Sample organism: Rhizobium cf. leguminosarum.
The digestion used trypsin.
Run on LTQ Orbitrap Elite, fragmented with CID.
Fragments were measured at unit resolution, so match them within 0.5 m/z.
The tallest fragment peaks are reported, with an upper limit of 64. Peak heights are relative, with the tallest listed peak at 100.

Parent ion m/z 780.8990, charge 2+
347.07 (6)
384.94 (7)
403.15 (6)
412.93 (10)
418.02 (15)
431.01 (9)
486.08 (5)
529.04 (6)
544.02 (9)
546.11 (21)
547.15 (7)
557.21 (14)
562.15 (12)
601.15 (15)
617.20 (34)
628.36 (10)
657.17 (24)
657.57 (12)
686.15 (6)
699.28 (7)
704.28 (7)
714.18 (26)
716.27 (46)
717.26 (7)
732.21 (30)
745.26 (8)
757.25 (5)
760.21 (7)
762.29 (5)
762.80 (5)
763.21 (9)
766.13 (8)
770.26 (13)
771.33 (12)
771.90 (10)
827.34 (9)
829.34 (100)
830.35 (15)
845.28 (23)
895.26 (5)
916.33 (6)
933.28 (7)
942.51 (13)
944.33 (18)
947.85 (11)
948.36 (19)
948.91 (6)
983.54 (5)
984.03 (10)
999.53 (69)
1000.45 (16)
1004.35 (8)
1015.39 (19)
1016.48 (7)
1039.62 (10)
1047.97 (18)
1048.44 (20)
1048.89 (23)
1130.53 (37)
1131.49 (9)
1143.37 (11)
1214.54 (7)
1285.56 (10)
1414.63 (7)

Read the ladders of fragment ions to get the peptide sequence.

The neutral mass calculated from the precursor m/z 780.8990 and charge 2+ is 1559.783 Da.

The y-ion series, read from the C-terminus, with a start of 19.018 (water plus a proton):
y? 347.07: +328.05 = an open gap
y? 418.02: +70.95 = A
y? 546.11: +128.09 = K/Q
y? 617.20: +71.09 = A
y? 716.27: +99.07 = V
y? 829.34: +113.07 = L/I
y? 942.51: +113.17 = L/I
y? 999.53: +57.02 = G
y? 1130.53: +131.00 = M
MH+ - last y ion: 430.26 = an open gap

Starting from a proton (1.007), the b series reads from the N-terminus:
b? 431.01: +430.00 = an open gap
b? 562.15: +131.14 = M
b? 732.21: +170.06 = perhaps A + V, or G + L/I (order unknown)
b? 845.28: +113.07 = L/I
b? 944.33: +99.05 = V
b? 1015.39: +71.06 = A
b? 1143.37: +127.98 = K/Q
b? 1214.54: +71.17 = A
b? 1285.56: +71.02 = A
Taking water and the last b ion from MH+ leaves 257.22 = perhaps A + W, or C(+57.02) + P, or E + K/Q, or R + T (order unknown)

The steps fix {430.00}MGLLVA(K/Q)AA{257.22}, where a mass stands for residues that they leave open. Each L may be isoleucine.

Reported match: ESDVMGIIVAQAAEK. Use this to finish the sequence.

The gap of 430.00 is ESDV, calculated 430.170.
The gap of 257.22 is EK, calculated 257.138.
Total: 1559.787 Da calculated, 1559.783 Da from the precursor.

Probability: 99%
Matched peaks:
  347.07 y(3)
  418.02 y(4)
  546.11 y(5)
  617.20 y(6)
  716.27 y(7)
  829.34 y(8)
  942.51 y(9)
  999.53 y(10)
  1130.53 y(11)
  431.01 b(4)
  562.15 b(5)
  732.21 b(7)
  845.28 b(8)
  944.33 b(9)
  1015.39 b(10)
  1143.37 b(11)
  1214.54 b(12)
  1285.56 b(13)
  699.28 y(7)-NH3
  544.02 b(5)-H2O
  601.15 b(6)-H2O
  714.18 b(7)-H2O
  827.34 b(8)-H2O
  403.15 a(4)
  704.28 a(7)
  916.33 a(9)
  771.90 precursor-H2O^2
  547.15 y(5) isotope
  717.26 y(7) isotope
  830.35 y(8) isotope
  1000.45 y(10) isotope
  1016.48 b(10) isotope
  1131.49 y(11) isotope